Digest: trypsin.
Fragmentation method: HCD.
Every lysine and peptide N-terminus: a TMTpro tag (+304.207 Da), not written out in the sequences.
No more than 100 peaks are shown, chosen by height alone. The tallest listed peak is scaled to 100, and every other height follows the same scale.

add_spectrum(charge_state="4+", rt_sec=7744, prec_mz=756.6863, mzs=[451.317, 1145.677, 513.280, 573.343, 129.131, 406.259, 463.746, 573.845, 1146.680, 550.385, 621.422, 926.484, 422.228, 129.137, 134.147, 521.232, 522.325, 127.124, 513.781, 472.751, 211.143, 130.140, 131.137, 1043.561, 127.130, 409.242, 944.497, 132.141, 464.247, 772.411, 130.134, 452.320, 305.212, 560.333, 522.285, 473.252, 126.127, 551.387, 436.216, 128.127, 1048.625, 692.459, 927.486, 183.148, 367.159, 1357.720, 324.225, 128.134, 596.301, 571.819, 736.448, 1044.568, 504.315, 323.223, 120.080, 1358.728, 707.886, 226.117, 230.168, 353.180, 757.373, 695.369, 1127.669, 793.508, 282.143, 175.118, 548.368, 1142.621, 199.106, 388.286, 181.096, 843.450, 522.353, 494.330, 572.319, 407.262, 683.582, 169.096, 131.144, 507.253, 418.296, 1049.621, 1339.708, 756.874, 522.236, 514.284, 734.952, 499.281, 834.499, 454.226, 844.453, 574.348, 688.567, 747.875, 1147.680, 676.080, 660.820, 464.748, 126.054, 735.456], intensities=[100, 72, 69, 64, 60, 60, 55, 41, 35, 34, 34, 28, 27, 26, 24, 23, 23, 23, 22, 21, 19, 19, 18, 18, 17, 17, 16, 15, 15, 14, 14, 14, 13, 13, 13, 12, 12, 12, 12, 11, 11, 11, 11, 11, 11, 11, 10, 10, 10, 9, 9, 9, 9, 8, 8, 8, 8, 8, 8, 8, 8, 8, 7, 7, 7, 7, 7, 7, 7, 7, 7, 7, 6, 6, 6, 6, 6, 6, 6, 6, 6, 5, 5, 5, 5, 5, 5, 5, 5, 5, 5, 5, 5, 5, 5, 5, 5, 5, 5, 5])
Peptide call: TPGPDATVVGSAPTPLLPPSATAAVK
P(correct): 99%
Modifications: only the fixed ones
Chemical formula: C124[13C]14H229N29[15N]4O41
Precursor mass error: -1.3 ppm
Explained intensity: 70%
Bond coverage: 16 of 25
Precursor neutral mass: 3022.716 Da
Order not fixed by the main ion series: P2-G3, P4-D5, G10-A12, P13-T14, P15-L17, P19-A21
Assignments:
- 126.127: reporter ion
- 127.124: reporter ion
- 127.130: reporter ion
- 128.127: reporter ion
- 128.134: reporter ion
- 129.131: reporter ion
- 129.137: reporter ion
- 130.134: reporter ion
- 130.140: reporter ion
- 131.137: reporter ion
- 131.144: reporter ion
- 132.141: reporter ion
- 134.147: reporter ion
- 169.096: int AP
- 181.096: int PT-H2O
- 183.148: int PL-CO
- 199.106: int PT
- 211.143: int PL
- 282.143: int PPS
- 305.212: tag ion
- 324.225: int PLL
- 353.180: int PPSA
- 367.159: int PGPD
- 406.259: b1
- 407.262: b1 isotope
- 409.242: int PTPL
- 451.317: y1
- 452.320: y1 isotope
- 454.226: int PPSAT
- 522.325: int PTPLL
- 550.385: y2
- 551.387: y2 isotope
- 560.333: b3
- 573.343: y9++
- 573.845: y9++ isotope
- 574.348: y9++ 2nd isotope
- 621.422: y3
- 692.459: y4
- 734.952: y12++
- 735.456: y12++ isotope
- 772.411: b5
- 793.508: y5
- 843.450: b6
- 844.453: b6 isotope
- 926.484: b7-H2O
- 927.486: b7-H2O isotope
- 944.497: b7
- 1043.561: b8
- 1044.568: b8 isotope
- 1048.625: y8
- 1049.621: y8 isotope
- 1127.669: y9-H2O
- 1142.621: b9
- 1145.677: y9
- 1146.680: y9 isotope
- 1147.680: y9 2nd isotope
- 1339.708: b12-H2O
- 1357.720: b12
- 1358.728: b12 isotope